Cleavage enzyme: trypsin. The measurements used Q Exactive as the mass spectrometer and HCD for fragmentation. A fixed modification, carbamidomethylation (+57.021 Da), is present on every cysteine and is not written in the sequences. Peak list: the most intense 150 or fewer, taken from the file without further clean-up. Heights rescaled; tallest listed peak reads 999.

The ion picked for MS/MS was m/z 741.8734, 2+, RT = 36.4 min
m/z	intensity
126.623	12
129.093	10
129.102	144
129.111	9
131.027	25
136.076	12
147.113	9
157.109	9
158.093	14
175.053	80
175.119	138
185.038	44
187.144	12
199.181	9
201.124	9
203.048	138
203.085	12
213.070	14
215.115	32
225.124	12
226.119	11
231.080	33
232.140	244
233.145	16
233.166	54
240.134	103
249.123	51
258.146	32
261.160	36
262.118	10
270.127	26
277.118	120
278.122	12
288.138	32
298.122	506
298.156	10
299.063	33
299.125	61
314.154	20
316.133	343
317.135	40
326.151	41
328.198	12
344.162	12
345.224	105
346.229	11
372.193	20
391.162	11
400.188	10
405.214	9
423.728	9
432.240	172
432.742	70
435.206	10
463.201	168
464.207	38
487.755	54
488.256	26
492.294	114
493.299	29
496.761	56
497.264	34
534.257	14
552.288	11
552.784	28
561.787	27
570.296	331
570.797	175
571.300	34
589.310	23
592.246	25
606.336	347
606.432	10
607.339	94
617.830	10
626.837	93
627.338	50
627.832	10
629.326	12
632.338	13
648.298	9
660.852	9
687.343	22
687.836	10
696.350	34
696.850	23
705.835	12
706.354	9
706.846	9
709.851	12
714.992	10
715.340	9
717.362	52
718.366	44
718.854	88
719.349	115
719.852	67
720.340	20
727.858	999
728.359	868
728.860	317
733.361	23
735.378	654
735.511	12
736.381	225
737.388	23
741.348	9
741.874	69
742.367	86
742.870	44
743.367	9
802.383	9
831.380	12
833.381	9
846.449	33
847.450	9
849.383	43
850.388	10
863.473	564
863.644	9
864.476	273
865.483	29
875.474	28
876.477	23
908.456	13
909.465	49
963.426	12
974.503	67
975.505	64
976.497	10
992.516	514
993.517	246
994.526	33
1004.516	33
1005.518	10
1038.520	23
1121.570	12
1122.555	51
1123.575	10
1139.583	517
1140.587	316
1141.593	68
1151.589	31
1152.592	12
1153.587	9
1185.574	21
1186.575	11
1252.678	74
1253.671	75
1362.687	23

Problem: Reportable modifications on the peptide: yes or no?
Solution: Yes, specifically oxidation on M1 and dehydration on T2.

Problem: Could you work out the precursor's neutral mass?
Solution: 1481.732 Da; that is (m/z − 1.00728) times 2.

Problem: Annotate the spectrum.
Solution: 157.109 y1-18, 158.093 y1-17, 175.119 y1, 203.085 a2, 213.070 b2-18, 215.115 y2-17, 231.080 b2, 232.140 y2, 233.145 y2 isotope, 233.166 int(IF-28), 240.134 int(EK-18), 249.123 int(FE-28), 258.146 int(EK), 261.160 int(IF), 262.118 int(NF), 277.118 int(FE), 278.122 int(FE) isotope, 326.151 b3-18, 328.198 y3-17, 344.162 b3, 345.224 y3, 346.229 y3 isotope, 391.162 int(ENF), 405.214 int(FEK), 423.728 y7-17(2+), 432.240 y7(2+), 432.742 y7(2+) isotope, 487.755 y8-18(2+), 488.256 y8-18(2+) isotope, 492.294 y4, 493.299 y4 isotope, 496.761 y8(2+), 497.264 y8(2+) isotope, 534.257 int(FEKE), 561.787 y9-17(2+), 570.296 y9(2+), 570.797 y9(2+) isotope, 571.300 y9(2+) 2nd isotope, 589.310 y5-17, 606.336 y5, 607.339 y5 isotope, 617.830 y10-18(2+), 626.837 y10(2+), 627.338 y10(2+) isotope, 717.362 y6-18, 718.366 y6-18 isotope, 733.361 prec-17(2+), 735.378 y6, 736.381 y6 isotope, 737.388 y6 2nd isotope, 741.874 prec(2+), 846.449 y7-17, 847.450 y7-17 isotope, 863.473 y7, 864.476 y7 isotope, 865.483 y7 2nd isotope, 974.503 y8-18, 975.505 y8-18 isotope, 992.516 y8, 993.517 y8 isotope, 994.526 y8 2nd isotope, 1121.570 y9-18, 1122.555 y9-17, 1139.583 y9, 1140.587 y9 isotope, 1141.593 y9 2nd isotope, 1252.678 y10, 1253.671 y10 isotope

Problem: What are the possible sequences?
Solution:
* M(ox)T(-h2o)IFEKENFIGR (0.90)

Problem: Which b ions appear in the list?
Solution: b2 and b3.

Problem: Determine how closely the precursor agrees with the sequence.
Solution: m/z calculated: 741.8741. Resulting error: -1.0 ppm.